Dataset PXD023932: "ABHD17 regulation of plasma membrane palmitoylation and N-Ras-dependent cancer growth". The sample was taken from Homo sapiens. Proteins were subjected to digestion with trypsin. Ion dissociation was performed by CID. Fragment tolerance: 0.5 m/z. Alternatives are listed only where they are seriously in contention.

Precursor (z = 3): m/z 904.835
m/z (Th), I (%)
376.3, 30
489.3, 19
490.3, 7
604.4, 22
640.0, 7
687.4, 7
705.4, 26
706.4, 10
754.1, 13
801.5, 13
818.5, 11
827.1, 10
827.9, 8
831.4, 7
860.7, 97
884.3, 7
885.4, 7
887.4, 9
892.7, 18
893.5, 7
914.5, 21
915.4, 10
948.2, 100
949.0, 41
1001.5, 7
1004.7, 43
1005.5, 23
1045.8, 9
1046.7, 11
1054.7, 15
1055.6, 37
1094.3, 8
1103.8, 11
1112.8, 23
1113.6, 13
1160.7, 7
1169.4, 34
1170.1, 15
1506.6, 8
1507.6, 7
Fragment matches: y(1) 376.3, y(2) 489.3, y(3) 604.4, y(4) 705.4, y(5) 818.5, b(6) 801.5, b(7) 914.5, b(8) 1001.5, b(10)(2+) 640.0, b(12) 1506.6, b(12)(2+) 754.1, b(15)(2+) 948.2, b(16)(2+) 1004.7, b(18)(2+) 1112.8, b(19)(2+) 1169.4, y(4)-H2O 687.4, b(18)-H2O(2+) 1103.8, y(2) M+1 490.3, y(4) M+1 706.4, b(7) M+1 915.4, b(12) M+1 1507.6
Interpretation: (tmt)-DANSALLSNYEVFQLLTDLK(tmt) - high, 90%
Modified residues: a TMT 6/10/11-plex tag on the N-terminus and a TMT 6/10/11-plex tag on K20 | Theoretical neutral mass: 2711.4787 Da | Backbone bonds with an ion: 10 of 19 | Residues the ladder does not order: D1-L6, N9-Y10, E11-V12, F13-L15